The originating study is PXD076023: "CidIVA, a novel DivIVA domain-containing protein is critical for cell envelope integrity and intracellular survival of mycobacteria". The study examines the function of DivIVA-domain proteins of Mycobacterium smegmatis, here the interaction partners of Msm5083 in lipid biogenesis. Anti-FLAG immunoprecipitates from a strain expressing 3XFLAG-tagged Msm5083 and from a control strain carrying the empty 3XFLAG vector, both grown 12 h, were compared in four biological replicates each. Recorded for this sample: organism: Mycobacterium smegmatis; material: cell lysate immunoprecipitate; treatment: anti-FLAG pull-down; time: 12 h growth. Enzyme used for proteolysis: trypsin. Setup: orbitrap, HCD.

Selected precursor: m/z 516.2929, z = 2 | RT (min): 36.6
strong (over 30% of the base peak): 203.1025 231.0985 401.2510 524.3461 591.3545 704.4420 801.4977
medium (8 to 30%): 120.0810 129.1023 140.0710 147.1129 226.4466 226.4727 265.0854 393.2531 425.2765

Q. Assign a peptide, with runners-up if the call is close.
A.
- TEPLTLVMK, near certain

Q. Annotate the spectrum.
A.
y1	147.11
y5	591.35
y6	704.44
y7	801.50
y7^2	401.25
b2	231.10
y1-H2O	129.10
a2	203.10
PLTL internal	425.28
PLTLV internal	524.35

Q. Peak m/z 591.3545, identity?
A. m/z 591.3545 represents y5, namely the last 5 residues (TLVMK), charge 1+.

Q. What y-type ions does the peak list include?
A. y1, y5, y6 and y7.

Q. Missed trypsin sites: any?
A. Zero missed sites.